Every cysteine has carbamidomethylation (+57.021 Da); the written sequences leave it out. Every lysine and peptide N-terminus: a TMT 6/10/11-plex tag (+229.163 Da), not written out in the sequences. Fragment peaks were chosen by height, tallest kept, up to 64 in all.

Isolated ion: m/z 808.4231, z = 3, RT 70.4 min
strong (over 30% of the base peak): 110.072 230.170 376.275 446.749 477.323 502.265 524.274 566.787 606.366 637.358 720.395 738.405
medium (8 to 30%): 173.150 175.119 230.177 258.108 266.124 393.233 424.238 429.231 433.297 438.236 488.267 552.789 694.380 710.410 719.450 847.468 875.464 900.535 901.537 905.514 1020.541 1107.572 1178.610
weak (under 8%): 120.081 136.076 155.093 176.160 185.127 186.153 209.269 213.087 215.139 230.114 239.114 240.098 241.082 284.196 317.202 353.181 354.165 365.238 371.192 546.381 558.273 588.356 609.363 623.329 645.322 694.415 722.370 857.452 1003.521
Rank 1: YMLTHQELASDGEIETK
Probability correct: 99%
Elemental formula: C100[13C]8H173N23[15N]2O35S; Precursor mass error: +0.8 ppm; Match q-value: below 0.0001; Protein: Kinesin-like protein KIF23 (KIF23, Q02241); Position in protein: 858-874; Protein's organism: Homo sapiens; Neutral mass: 2422.247 Da
Identified fragments:
  110.072 imm H
  738.405 b4
  230.170 tag ion
  376.275 y1
  502.265 b6++
  637.358 b3
  566.787 b7++
  477.323 y2
  524.274 b2
  606.366 y3
  720.395 b4-H2O
  875.464 b5
  438.236 b5++
  719.450 y4
  905.514 y6
  393.233 b1
  1107.572 y8
  258.108 int QE
  429.231 b5-H2O++
  710.410 a4
  847.468 a5
  266.124 int HQ
  1178.610 y9
  1020.541 y7
  558.273 b7-NH3++
  623.329 b8++
  588.356 y3-H2O
  136.076 imm Y
  609.363 a3
  365.238 a1
  371.192 int QEL
  857.452 b5-H2O
  239.114 int TH
  230.114 int QE-CO
  353.181 int QEL-H2O
  215.139 int LT
  1003.521 b6
  240.098 int QE-H2O
  185.127 int LA

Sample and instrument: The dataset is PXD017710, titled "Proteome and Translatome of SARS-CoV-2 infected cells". Sample organism: Homo sapiens. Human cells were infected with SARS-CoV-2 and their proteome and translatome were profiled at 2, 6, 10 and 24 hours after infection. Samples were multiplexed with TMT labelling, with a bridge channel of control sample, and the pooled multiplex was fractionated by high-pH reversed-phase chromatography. The sample: run type: fraction series; material: cells; fraction: 3. Enzyme: trypsin. Which instrument and fragmentation? Q Exactive HF and HCD.